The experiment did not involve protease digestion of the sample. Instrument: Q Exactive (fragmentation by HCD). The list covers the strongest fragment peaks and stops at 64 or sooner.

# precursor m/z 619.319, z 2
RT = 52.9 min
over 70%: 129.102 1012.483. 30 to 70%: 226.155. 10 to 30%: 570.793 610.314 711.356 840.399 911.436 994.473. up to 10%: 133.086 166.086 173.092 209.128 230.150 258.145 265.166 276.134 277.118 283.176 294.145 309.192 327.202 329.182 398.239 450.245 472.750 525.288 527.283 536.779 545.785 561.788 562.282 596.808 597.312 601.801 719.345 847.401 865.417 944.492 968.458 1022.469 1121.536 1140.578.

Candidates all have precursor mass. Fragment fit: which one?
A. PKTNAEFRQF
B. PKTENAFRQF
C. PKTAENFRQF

Answer: C

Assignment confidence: high, 99%
Fragment matches: 166.086: y1 | 173.092: int(TA) | 209.128: b2-NH3 | 226.155: b2 | 230.150: int(KT) | 276.134: y2-H2O | 277.118: y2-NH3 | 294.145: y2 | 309.192: b3-H2O | 327.202: b3 | 398.239: b4 | 450.245: y3 | 472.750: b8^2 | 527.283: b5 | 536.779: b9^2 | 561.788: y9-H2O^2 | 562.282: y9-NH3^2 | 570.793: y9^2 | 597.312: y4 | 610.314: p-H2O^2 | 711.356: y5 | 840.399: y6 | 911.436: y7 | 944.492: b8 | 994.473: y8-H2O | 1012.483: y8 | 1140.578: y9